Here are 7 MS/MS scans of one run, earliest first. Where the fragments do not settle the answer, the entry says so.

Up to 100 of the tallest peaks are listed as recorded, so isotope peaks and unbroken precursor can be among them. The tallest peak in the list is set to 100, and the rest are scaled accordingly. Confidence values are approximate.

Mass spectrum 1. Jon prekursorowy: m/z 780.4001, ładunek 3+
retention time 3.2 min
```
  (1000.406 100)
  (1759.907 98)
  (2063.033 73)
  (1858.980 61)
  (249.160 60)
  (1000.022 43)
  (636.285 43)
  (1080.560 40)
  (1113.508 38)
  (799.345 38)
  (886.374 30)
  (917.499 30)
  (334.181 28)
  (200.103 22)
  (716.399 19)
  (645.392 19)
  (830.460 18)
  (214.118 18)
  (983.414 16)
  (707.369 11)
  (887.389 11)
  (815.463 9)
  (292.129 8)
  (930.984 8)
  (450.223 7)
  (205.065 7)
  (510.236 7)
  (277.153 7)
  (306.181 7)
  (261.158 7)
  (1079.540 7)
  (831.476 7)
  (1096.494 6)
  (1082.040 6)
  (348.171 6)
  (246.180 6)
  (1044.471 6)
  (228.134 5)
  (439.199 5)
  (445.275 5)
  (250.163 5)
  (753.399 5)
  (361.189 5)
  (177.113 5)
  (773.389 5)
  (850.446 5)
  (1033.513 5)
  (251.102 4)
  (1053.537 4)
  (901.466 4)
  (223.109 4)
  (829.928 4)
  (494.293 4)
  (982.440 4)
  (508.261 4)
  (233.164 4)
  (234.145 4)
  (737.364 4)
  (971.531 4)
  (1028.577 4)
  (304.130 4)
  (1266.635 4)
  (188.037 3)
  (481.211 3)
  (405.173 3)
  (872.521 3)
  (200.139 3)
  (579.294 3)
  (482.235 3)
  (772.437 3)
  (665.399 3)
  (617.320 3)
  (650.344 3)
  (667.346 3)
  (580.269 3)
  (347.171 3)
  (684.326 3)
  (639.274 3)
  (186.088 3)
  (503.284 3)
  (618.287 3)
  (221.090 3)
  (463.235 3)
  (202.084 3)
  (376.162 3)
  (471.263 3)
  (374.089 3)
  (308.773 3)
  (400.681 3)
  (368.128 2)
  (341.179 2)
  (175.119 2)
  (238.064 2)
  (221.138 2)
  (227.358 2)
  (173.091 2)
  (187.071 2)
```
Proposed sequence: no confident match

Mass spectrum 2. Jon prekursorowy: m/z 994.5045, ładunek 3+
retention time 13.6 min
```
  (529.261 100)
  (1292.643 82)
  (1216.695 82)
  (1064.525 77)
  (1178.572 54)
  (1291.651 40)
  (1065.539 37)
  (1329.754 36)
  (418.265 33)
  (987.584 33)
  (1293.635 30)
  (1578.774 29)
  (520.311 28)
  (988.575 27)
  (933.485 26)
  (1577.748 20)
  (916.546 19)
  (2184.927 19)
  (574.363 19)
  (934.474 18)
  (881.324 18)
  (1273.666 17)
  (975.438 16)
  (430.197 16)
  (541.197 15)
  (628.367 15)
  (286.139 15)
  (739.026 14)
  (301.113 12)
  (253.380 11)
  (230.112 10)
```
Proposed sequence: (cam)-KLDTLSYNDALIGDIEVMDDTAISLAK
Estimated probability: 30%
Alternative assignments: K(cam)LDTLSYNDALIGDIEVMDDTAISLAK, 5%
What each peak is, taking the likeliest candidate: internal IGD = 286.139; internal NDA = 301.113; y4+ = 418.265; b5+ = 628.367; y9+ = 933.485; y10+ = 1064.525; b10+ = 1178.572; b11+ = 1291.651; y12+ = 1292.643; y15+ = 1577.748

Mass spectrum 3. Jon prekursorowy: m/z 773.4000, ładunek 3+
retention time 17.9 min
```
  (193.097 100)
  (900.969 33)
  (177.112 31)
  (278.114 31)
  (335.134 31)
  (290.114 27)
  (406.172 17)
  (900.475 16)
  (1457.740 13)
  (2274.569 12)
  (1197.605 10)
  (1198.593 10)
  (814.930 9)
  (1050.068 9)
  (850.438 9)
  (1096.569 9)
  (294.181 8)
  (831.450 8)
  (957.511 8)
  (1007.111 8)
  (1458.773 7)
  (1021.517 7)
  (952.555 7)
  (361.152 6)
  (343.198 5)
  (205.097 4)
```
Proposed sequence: (cam)-YGGAITAGLFLNEFIRDEFK
Estimated probability: 40%
Alternative assignments: none close
What each peak is: a1+ = 193.097; b2+ = 278.114; y2+ = 294.181; b3+ = 335.134; internal GAIT = 343.198; b4+ = 406.172; y15++ = 900.475; y15++ M+1 = 900.969; y9+ = 1197.605; y11+ = 1457.740

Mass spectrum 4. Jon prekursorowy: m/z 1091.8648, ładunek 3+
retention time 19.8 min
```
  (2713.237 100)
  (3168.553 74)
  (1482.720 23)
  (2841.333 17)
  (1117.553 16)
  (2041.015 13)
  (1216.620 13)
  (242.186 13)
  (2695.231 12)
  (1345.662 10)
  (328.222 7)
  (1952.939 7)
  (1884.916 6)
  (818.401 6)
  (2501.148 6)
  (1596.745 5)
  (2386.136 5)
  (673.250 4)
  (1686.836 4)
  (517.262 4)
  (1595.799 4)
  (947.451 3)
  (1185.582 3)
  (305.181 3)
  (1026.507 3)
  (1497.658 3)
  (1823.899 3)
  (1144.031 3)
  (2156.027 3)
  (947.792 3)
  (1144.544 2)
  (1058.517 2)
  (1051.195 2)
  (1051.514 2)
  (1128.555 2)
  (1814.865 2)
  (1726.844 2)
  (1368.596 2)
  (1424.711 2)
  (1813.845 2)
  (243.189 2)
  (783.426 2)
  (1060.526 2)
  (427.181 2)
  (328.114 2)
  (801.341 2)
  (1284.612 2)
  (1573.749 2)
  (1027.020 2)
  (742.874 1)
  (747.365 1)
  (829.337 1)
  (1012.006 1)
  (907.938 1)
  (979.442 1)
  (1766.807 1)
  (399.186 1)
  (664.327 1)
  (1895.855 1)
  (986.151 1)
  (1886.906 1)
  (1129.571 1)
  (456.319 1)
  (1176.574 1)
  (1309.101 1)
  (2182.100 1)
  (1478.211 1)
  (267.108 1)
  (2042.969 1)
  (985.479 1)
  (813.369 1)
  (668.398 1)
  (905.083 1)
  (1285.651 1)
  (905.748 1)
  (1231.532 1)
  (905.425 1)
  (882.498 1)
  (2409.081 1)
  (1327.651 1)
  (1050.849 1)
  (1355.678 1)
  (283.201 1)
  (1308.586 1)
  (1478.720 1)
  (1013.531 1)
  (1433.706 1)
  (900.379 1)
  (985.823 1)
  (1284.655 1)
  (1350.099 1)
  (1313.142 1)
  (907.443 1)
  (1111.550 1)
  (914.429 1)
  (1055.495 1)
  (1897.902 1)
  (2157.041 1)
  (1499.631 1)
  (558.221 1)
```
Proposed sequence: unidentified

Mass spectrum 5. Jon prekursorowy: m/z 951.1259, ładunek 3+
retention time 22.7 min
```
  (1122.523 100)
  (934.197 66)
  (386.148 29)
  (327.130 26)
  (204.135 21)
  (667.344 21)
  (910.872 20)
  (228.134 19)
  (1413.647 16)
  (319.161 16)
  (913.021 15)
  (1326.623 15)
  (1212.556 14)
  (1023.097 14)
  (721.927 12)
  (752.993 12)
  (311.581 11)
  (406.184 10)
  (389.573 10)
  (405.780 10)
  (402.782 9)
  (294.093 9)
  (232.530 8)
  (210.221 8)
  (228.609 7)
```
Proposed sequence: INPNDLPDFDALISGFPC(cam)QAFSIN(deam)GK
Estimated probability: 90%
Alternative assignments: none close
Order not shown by the fragments: I1-N2, P3-L6, P7-A11, G15-F16, P17-I23, G25-K26
What each peak is: y2+ = 204.135; b2+ = 228.134; y3+ = 319.161; internal PND = 327.130; internal PC(cam)Q = 386.148; b6+ = 667.344; y10+ = 1122.523; b11+ = 1212.556; y12+ = 1326.623; y13+ = 1413.647

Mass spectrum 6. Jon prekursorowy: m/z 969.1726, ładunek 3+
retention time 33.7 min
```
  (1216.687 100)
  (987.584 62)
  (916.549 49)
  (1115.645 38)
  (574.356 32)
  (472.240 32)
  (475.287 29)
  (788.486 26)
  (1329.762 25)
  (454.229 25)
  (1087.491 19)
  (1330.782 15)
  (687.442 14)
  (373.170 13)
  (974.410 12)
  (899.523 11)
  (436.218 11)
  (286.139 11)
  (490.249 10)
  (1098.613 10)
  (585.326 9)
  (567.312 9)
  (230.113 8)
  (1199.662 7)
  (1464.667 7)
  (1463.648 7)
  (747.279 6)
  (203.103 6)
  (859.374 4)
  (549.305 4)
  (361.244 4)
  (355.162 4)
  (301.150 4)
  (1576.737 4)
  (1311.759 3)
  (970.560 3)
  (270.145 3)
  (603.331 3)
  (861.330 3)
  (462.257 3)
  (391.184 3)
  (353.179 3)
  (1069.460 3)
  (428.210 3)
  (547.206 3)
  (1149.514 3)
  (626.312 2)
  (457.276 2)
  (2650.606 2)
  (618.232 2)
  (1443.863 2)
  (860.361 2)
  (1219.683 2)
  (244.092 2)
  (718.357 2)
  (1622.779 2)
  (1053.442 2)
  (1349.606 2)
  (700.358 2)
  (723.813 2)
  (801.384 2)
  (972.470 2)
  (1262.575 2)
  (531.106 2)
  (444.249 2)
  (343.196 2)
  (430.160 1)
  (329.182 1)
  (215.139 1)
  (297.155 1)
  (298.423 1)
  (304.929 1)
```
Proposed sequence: TTTSVIDTTNDAQ(deam)NLLTQAQTIVNTLK
Estimated probability: 55%
Alternative assignments: TTTSVIDTTN(deam)DAQNLLTQAQTIVNTLK, 25%; TTTSVIDTTNDAQN(deam)LLTQAQTIVNTLK, 10%
What each peak is, taking the likeliest candidate: b2+ = 203.103; internal LT = 215.139; internal TQ = 230.113; internal Q(deam)N = 244.092; b3-H2O+ = 286.139; internal TQA = 301.150; internal NTL = 329.182; internal LTQ = 343.196; y3+ = 361.244; b4-H2O+ = 373.170; b4+ = 391.184; internal NDAQ(deam) = 430.160; y4-H2O+ = 457.276; a5+ = 462.257; b5-H2O+ = 472.240; y4+ = 475.287; b5+ = 490.249; y5+ = 574.356; b6-H2O+ = 585.326; b6+ = 603.331; y6+ = 687.442; b7-H2O+ = 700.358; b7+ = 718.357; y7+ = 788.486; y8-NH3+ = 899.523; y8+ = 916.549; y9+ = 987.584; y10-NH3+ = 1098.613; y10+ = 1115.645; b11+ = 1149.514; y11-NH3+ = 1199.662; y11+ = 1216.687; y12-H2O+ = 1311.759; y12+ = 1329.762; b13+ = 1349.606; b14+ = 1463.648; b15+ = 1576.737

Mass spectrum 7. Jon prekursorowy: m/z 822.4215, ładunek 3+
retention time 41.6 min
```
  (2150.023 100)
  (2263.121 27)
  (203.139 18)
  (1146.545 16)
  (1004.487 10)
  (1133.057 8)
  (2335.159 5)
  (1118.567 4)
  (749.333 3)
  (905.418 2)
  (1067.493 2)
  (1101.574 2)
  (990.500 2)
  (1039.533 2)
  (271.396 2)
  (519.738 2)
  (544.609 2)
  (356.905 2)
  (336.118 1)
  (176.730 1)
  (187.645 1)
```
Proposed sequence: N(deam)GYLYHGVVAAFAESLRENGIAL
Estimated probability: 85%
Alternative assignments: none close
Order not shown by the fragments: N1-Y3, L4-H6, G7-V8, F12-A13, E14-G20, A22-L23
What each peak is: y2+ = 203.139; b3+ = 336.118; b6+ = 749.333; b8+ = 905.418; b9+ = 1004.487; y10+ = 1101.574; a11+ = 1118.567; b11+ = 1146.545; b20+ = 2150.023; b21+ = 2263.121

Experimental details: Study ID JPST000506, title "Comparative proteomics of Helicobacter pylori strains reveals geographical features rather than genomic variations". The sample: organism: Helicobacter pylori. Digested with trypsin.